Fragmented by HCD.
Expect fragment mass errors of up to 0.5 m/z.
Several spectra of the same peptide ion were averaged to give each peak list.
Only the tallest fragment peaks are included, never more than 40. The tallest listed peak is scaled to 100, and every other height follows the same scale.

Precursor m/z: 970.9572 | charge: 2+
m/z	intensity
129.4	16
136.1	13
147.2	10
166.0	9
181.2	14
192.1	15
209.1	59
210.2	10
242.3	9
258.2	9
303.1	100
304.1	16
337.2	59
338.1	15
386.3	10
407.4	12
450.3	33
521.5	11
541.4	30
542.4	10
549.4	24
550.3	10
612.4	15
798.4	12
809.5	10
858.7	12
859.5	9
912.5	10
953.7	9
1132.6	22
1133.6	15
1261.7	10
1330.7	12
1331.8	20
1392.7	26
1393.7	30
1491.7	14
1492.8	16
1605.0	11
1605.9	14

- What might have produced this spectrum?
  AHQLVMEGYNWAHEQK
Certainty: 99%

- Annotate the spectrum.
  b2 209.1
b3 337.2
b4 450.3
y4 541.4
y11 1392.7
b5 549.4
y9 1132.6
y12 13C 1492.8
y9 13C 1133.6
b2-NH3 192.1
y5 612.4
y12 1491.7
a2 181.2
immonium Y 136.1
y6 798.4
a5 521.5
y13 1605.0
b5 13C 550.3
y3-H2O 386.3
y4 13C 542.4
y10 1261.7
y1 147.2
y7 912.5
b7 809.5
y2-NH3 258.2

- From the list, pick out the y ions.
  y1, y4, y5, y6, y7, y9, y10, y11, y12 and y13.

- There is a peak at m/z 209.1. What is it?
  The ion at m/z 209.1 is b2, corresponding to the first 2 residues (AH), charge 1+.